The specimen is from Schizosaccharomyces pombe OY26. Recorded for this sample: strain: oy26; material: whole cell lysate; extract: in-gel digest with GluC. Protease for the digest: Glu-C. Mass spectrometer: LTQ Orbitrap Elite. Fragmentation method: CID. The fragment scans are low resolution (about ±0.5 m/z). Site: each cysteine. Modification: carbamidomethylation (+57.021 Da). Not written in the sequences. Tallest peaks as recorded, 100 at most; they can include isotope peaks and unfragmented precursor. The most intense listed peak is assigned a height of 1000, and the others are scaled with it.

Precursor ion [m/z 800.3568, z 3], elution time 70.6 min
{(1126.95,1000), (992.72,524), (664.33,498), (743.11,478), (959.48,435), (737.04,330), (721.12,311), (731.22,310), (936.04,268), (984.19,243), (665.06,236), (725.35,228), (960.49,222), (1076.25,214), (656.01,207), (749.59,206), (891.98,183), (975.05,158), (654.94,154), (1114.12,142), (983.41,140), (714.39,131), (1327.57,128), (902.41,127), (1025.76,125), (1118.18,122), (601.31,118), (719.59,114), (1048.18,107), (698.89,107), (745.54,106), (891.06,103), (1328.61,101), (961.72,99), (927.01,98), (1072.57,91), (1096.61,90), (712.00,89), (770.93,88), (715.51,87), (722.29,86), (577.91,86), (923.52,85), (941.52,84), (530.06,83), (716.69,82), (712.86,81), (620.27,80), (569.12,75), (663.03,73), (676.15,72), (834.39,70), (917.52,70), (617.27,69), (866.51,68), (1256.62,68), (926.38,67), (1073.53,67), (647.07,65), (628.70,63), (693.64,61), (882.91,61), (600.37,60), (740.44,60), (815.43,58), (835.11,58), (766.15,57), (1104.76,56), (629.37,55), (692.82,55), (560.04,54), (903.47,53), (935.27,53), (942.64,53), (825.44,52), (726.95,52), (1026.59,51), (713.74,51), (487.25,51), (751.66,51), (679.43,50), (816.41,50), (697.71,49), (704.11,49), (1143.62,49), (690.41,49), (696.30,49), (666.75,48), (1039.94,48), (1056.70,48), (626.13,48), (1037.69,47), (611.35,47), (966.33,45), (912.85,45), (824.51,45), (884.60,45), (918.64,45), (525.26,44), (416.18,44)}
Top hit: (ac)-MNQNSDTTHGQALGSTLNHTTE 0.99
Formula: C95H151N31O40S
Error: +1.3 ppm
Cleavages seen: 17 of 21
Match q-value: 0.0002
Protein: Brefeldin A resistance protein (bfr1, P41820)
Position in protein: 1-22
Neutral mass: 2398.049 Da
Assigned peaks: {"487.25": "y4", "601.31": "y5", "714.39": "y6", "815.43": "y7", "902.41": "y8", "959.48": "y9", "1072.57": "y10", "1143.62": "y11", "665.06": "y13^2", "891.98": "y17^2", "992.72": "y19^2", "1056.70": "y20^2", "743.11": "y21^3", "416.18": "b3", "530.06": "b4", "617.27": "b5", "1256.62": "b11", "1327.57": "b12", "664.33": "b12^2", "721.12": "b13^2", "749.59": "b14^2", "1025.76": "b19^2", "1076.25": "b20^2", "1126.95": "b21^2", "941.52": "y9-H2O", "891.06": "b17-H2O^2", "903.47": "y8+i", "942.64": "y9-H2O+i", "960.49": "y9+i", "1073.53": "y10+i"}